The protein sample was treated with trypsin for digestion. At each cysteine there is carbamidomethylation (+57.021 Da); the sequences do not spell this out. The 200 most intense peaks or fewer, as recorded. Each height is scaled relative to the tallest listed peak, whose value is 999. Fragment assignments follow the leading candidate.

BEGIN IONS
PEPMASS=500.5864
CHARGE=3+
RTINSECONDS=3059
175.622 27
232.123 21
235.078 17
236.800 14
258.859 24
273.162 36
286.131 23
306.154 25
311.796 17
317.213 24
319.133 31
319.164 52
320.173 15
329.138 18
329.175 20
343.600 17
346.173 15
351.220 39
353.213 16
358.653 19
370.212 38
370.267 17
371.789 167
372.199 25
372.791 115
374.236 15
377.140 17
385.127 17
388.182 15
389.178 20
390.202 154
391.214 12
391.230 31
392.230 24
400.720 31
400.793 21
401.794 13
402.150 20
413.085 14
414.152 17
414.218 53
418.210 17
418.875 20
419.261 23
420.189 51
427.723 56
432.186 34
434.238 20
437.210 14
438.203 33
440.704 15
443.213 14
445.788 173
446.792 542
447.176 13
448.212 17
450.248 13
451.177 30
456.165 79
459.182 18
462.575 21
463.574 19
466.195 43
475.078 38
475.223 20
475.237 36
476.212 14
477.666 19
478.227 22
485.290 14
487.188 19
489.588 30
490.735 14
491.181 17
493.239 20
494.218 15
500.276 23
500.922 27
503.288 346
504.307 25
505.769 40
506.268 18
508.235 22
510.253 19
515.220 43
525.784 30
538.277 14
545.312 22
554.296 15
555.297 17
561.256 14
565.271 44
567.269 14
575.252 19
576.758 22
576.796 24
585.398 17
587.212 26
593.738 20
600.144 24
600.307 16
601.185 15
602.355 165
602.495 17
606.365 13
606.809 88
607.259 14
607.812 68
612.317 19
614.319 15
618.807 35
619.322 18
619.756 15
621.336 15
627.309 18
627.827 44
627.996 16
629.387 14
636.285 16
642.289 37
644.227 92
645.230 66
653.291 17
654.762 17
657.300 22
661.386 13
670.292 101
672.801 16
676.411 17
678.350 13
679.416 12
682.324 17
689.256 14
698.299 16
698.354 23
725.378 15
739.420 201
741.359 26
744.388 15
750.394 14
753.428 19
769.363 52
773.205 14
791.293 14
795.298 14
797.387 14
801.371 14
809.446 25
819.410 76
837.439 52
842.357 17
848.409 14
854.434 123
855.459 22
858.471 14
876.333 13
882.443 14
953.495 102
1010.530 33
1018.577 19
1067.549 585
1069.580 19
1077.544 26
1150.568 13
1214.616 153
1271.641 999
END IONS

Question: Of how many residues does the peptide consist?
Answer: 15 residues.

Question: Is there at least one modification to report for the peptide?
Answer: None to report.

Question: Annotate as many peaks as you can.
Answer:
319.16 y3
370.21 y7^2
372.20 y4-H2O
390.20 y4
427.72 y8^2
440.70 b9-H2O^2
503.29 y5
505.77 y10^2
506.27 y10^2 iso1
602.36 y6
627.31 y13-H2O^2
739.42 y7
854.43 y8
953.50 y9
1010.53 y10
1067.55 y11
1214.62 y12
1271.64 y13

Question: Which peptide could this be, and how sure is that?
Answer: DIGFGGVDHVLASGR, probability 0.99

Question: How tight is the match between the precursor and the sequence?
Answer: The calculated value is m/z 500.5916, and the resulting error is -10.3 ppm.

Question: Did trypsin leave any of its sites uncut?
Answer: No.